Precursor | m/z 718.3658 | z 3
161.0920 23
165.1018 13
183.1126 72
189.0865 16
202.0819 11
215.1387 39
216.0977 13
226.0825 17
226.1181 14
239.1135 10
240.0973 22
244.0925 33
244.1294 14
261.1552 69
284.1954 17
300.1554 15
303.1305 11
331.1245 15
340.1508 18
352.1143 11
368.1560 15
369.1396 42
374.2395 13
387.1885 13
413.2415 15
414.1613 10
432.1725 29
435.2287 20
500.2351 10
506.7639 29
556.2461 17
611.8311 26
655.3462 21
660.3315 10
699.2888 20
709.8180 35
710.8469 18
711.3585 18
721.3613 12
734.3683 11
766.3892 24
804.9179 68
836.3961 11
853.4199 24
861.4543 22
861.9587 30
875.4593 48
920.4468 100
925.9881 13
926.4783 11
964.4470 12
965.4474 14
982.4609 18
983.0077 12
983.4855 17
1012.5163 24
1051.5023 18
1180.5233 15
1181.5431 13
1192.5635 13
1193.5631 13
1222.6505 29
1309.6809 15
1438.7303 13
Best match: TSNEIK[+42.0106]ESPLHGTQNTINK (0.99)
Modifications: acetylation on K6
Elemental formula: C90H149N27O34
Monoisotopic mass: 2152.0760 Da
Precursor mass error: -0.2 ppm
Matched intensity: 42%
Source protein: Avidin (AVD, P02701)
Organism: Gallus gallus
Termini: one end was not made by the enzyme
Order taken from the database: T1-S2, P9-L10, G12-T16, N18-K19
Ion assignments: {"y2": 261.1552, "y14 2+": 804.9179, "y8": 875.4593, "y15 2+ isotope": 861.9587, "b4": 432.1725, "y9 2+": 506.7639, "y11": 1222.6505, "y11 2+": 611.8311, "y9": 1012.5163, "a2": 161.0920, "y15 2+": 861.4543, "y12 2+": 655.3462, "y13-NH3 2+": 711.3585, "b2": 189.0865, "int SNE": 331.1245, "y12": 1309.6809, "int EIK[+42.0106]": 413.2415, "y2-NH3": 244.1294, "y13": 1438.7303, "y16 2+": 925.9881, "int K[+42.0106]ES": 387.1885, "y3": 374.2395, "y17 2+": 983.0077, "b3": 303.1305, "b4-H2O": 414.1613}

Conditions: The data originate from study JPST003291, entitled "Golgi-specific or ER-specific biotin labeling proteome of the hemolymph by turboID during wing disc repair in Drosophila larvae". This sample is of Drosophila melanogaster origin. The sample: material: larval hemolymph; genotype: fat body Mgat2-V5-TurboID (Golgi-targeted); treatment: wing disc ablation. The proteins were cleaved with trypsin. Spectra were recorded on Q Exactive using HCD fragmentation.